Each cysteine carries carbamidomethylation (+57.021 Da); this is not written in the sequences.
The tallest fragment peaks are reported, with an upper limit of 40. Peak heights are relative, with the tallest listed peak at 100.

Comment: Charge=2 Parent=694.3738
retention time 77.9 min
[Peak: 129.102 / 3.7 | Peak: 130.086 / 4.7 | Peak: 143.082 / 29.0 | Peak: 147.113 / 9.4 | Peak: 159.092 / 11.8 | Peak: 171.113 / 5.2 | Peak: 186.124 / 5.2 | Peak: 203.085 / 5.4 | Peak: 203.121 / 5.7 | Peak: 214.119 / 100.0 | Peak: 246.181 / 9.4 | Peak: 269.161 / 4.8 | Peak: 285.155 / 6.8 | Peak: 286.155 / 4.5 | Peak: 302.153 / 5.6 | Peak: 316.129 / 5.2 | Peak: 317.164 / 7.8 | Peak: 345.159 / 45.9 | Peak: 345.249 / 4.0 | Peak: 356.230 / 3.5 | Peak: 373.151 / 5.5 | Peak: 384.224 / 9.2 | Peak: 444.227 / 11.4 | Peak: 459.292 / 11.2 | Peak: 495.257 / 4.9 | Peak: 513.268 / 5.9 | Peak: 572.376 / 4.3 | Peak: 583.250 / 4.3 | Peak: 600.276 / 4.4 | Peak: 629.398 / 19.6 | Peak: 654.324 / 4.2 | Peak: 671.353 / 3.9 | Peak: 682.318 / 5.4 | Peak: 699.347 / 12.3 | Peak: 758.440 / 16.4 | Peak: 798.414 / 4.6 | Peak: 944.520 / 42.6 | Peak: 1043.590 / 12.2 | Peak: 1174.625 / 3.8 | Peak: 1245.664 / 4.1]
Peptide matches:
- (+43.01)-VAMVWEGLNVVK | 0.99
PTMs: carbamylation on the N-terminus
Formula: C63H102N16O17S
Calculated monoisotopic mass: 1386.7330 Da
Error: +0.1 ppm
Intensity explained: 86%
Backbone bonds with an ion: 11 of 11
Observed mass: 1386.733 Da
Fragment matches: {"y1-H2O": 129.102, "y1-NH3": 130.086, "b1": 143.082, "y1": 147.113, "W immonium": 159.092, "internal-GL": 171.113, "a2": 186.124, "internal-AM": 203.085, "b2": 214.119, "y2": 246.181, "internal-GLN": 285.155, "internal-VW": 286.155, "internal-AMV": 302.153, "internal-WE": 316.129, "a3": 317.164, "b3": 345.159, "y3": 345.249, "internal-WEG": 373.151, "internal-GLNV": 384.224, "b4": 444.227, "y4": 459.292, "y5": 572.376, "y6": 629.398, "y7": 758.440, "y8": 944.520, "y9": 1043.590, "y10": 1174.625, "y11": 1245.664}

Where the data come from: The origin of the sample is Homo sapiens. Experimental condition: clinical group: histologically normal; time: adult; material: monocytes; extract: basic reversed-phase peptide fractionation; method: basic reversed-phase fractionation, LTQ Orbitrap Elite; fraction: 05. Fragmentation | HCD.